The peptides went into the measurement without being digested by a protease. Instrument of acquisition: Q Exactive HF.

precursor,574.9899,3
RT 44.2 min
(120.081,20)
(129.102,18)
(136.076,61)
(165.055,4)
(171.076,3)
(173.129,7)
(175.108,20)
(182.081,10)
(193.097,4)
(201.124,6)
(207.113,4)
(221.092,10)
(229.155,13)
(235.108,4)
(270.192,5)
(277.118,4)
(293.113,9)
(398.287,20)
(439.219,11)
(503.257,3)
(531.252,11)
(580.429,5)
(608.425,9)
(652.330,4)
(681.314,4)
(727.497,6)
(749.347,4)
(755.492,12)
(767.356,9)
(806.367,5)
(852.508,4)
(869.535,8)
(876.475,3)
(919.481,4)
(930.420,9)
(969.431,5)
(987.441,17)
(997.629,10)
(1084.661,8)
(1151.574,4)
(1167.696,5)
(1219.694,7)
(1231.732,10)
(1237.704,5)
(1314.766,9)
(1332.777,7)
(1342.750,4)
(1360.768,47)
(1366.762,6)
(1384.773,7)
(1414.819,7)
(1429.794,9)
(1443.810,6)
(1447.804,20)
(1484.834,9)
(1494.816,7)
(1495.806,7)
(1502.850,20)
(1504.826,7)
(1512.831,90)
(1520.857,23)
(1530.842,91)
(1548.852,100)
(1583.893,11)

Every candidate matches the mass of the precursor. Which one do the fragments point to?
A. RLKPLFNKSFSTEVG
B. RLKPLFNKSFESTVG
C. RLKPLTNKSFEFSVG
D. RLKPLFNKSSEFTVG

The answer is B.

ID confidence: 99%
Peak annotations: 1548.85 -> b13+; 1530.84 -> b13-H2O+; 1360.77 -> b11+; 1520.86 -> a13+; 1447.80 -> b12+; 120.08 -> immonium F; 398.29 -> b3+; 175.11 -> y2+; 755.49 -> b6+; 997.63 -> b8+; 1231.73 -> b10+; 1429.79 -> b12-H2O+; 608.43 -> b5+; 1084.66 -> b9+; 869.54 -> b7+; 173.13 -> internal-TV-CO; 1332.78 -> a11+; 727.50 -> a6+; 201.12 -> internal-TV; 270.19 -> b2+; 580.43 -> a5+; 207.11 -> internal-SF-CO; 277.12 -> internal-FE; 235.11 -> internal-SF; 852.51 -> b7-NH3+; 1342.75 -> b11-H2O+
Probable co-eluting peptide: YGYDNVKEY [z=2] - 182.08 -> y1+; 221.09 -> b2+; 439.22 -> y3+; 652.33 -> y5+; 767.36 -> y6+; 930.42 -> y7+; 969.43 -> b8+; 987.44 -> y8+